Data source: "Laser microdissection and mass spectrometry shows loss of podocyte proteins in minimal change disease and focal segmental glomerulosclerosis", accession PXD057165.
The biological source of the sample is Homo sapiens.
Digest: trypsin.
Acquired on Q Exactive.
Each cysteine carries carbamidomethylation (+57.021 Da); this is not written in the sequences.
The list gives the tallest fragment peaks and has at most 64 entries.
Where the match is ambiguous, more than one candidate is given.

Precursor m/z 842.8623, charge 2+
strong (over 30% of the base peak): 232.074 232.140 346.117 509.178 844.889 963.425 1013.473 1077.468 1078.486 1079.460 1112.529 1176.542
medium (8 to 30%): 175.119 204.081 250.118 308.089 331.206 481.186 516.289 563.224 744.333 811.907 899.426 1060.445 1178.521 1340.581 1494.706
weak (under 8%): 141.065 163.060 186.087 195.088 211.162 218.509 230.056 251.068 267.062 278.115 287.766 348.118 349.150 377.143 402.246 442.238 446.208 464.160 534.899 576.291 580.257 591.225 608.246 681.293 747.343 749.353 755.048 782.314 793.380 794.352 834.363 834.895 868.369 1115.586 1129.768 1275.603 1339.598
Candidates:
#1 CANYVNGNM(ox)ENAVGR	0.99
Chemical formula: C66H105N23O25S2
Backbone bonds with an ion: 10 of 14
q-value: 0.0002
Organism: Homo sapiens
Measured neutral mass: 1683.710 Da
Order not shown by the fragments: C1-A2, G7-E10
Ion assignments:
ion	m/z
y1	175.119
internal-AN	186.087
a2	204.081
b2	232.074
y2	232.140
internal-NY-CO	250.118
internal-NY	278.115
y3	331.206
b3	346.117
internal-ANY	349.150
y4	402.246
a4	481.186
b4	509.178
y5	516.289
y11-NH3++	580.257
b5-NH3	591.225
b5	608.246
y9-CH4SO	899.426
y9	963.425
y10-CH4SO	1013.473
y10-NH3	1060.445
y10	1077.468
y11	1176.542
y12-CH4SO	1275.603
y12	1339.598